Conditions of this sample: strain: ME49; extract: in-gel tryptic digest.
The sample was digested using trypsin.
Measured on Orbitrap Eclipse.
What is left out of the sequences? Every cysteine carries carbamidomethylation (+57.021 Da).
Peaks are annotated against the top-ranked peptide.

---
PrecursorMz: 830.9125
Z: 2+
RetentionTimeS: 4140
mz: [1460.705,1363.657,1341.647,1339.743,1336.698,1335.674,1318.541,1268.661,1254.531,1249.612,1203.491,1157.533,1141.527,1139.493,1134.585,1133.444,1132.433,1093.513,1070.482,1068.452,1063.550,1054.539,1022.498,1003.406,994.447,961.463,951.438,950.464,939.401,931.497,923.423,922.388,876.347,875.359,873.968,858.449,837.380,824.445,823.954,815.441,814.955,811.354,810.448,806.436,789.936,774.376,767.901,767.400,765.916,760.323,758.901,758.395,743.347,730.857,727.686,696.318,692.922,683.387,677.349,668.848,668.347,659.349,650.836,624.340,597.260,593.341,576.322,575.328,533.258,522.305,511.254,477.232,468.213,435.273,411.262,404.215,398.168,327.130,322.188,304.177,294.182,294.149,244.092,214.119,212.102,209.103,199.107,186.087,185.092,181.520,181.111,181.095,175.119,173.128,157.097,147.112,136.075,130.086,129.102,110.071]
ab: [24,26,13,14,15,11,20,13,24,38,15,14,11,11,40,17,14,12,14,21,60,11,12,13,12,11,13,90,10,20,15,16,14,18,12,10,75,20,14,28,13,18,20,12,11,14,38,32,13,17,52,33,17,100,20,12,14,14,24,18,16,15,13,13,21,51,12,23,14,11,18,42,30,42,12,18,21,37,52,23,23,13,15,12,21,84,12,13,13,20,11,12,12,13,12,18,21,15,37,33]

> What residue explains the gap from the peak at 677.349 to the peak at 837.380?
Here the gap is 160.031, a match for cysteine (C) with carbamidomethylation with its residue mass of 160.031.

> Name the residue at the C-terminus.
K, lysine.

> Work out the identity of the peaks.
ion	m/z
y1-18	129.102
y1-17	130.086
y1	147.112
a2	173.128
PND internal	327.130
PNDA internal	398.168
y4	477.232
PNDAL internal	511.254
PNDALL internal	624.340
y6	677.349
y13^2	730.857
y14^2	774.376
b8-18	806.436
y7	837.380
y8	950.464
y9	1063.550
y10	1134.585
y11	1249.612
y12	1363.657
y13	1460.705

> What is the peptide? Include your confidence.
ISPNDALLCTVSQDK
Certainty: confident